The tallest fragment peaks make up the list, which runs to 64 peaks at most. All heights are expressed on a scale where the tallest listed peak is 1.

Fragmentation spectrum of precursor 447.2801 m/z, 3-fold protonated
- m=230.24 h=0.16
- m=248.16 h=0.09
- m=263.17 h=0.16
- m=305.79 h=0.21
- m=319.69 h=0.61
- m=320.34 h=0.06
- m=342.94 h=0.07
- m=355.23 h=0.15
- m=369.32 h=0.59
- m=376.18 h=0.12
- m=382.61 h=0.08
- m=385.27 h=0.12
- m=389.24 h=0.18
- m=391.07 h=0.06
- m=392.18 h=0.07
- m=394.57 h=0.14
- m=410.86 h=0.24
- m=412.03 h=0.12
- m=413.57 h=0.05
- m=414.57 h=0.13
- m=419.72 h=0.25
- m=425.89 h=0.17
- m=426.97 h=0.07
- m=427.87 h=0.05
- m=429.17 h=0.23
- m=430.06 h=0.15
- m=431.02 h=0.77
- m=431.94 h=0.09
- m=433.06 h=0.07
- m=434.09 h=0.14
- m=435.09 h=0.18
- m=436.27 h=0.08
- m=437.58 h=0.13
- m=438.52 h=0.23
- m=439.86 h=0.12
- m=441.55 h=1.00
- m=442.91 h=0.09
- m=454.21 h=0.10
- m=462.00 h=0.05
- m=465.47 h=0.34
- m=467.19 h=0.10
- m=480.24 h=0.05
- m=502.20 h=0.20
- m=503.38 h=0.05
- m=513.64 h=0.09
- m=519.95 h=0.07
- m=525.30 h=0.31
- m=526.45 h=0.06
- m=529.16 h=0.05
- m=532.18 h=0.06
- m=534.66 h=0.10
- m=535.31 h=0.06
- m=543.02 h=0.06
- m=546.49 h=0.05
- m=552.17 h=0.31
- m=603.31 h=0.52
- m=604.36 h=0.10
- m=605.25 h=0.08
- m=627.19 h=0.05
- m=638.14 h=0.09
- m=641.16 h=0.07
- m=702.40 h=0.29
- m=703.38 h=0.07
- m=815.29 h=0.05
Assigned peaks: 389.24 y3 | 502.20 y4 | 603.31 y5 | 702.40 y6 | 454.21 b2 | 525.30 b3 | 263.17 b3^2 | 319.69 b4^2 | 369.32 b5^2 | 419.72 b6^2 | 410.86 b6-H2O^2 | 441.55 prec-H2O^3 | 503.38 y4 M+1 | 526.45 b3 M+1 | 604.36 y5 M+1 | 703.38 y6 M+1
Sequence: (tmt)-SHALVTLTLR (high, 99%)
Mods: a TMT 6/10/11-plex tag on the N-terminus
Chemical formula: C57[13C]4H107N16[15N]O16
Theoretical neutral mass: 1338.8186 Da
Mass error: -0.1 ppm
Intensity explained: 45%
Species: Mus musculus
Observed mass: 1338.818 Da

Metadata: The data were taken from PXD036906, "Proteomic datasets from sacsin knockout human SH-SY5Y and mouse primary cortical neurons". Sample origin: Mus musculus. The digestion used trypsin. Fragmentation = CID. Low-resolution MS/MS; allow 0.5 m/z on fragment masses.